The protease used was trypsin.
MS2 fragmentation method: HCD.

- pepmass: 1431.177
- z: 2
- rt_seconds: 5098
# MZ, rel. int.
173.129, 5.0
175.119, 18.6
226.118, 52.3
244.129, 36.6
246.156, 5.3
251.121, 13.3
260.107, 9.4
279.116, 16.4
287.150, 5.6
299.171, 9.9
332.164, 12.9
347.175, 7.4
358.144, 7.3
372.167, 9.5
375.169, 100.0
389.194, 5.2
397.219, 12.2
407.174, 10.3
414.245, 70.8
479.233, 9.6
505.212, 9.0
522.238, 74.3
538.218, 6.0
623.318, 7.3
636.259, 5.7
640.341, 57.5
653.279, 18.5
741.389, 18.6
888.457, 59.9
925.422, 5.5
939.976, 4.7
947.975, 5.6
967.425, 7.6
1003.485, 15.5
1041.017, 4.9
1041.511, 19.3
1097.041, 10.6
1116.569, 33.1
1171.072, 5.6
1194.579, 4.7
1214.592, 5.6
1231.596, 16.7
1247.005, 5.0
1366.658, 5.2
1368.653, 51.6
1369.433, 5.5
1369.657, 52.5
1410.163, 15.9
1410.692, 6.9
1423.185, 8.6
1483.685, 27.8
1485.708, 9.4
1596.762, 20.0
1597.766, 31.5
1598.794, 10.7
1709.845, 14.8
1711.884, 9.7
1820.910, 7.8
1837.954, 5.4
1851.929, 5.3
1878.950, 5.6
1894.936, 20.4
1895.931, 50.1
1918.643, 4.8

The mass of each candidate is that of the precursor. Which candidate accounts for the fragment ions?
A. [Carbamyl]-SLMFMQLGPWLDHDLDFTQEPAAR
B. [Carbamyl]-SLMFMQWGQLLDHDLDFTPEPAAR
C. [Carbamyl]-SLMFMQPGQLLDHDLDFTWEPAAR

B fits best.

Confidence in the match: 99%
Ions assigned:
  175.119 y1
  226.118 b2-H2O
  244.129 b2
  246.156 y2
  251.121 int(MF-CO)
  260.107 int(MQ)
  279.116 int(MF)
  299.171 int(GQL)
  347.175 a3
  372.167 int(QWG)
  375.169 b3
  397.219 y4-NH3
  407.174 int(FMQ)
  414.245 y4
  522.238 b4
  538.218 int(MFMQ)
  623.318 y6-NH3
  640.341 y6
  653.279 b5
  741.389 y7
  888.457 y8
  947.975 y17++
  967.425 b7
  1003.485 y9
  1041.017 y18++
  1116.569 y10
  1231.596 y11
  1368.653 y12
  1369.657 y12 isotope
  1483.685 y13
  1596.762 y14
  1597.766 y14 isotope
  1709.845 y15
  1894.936 y17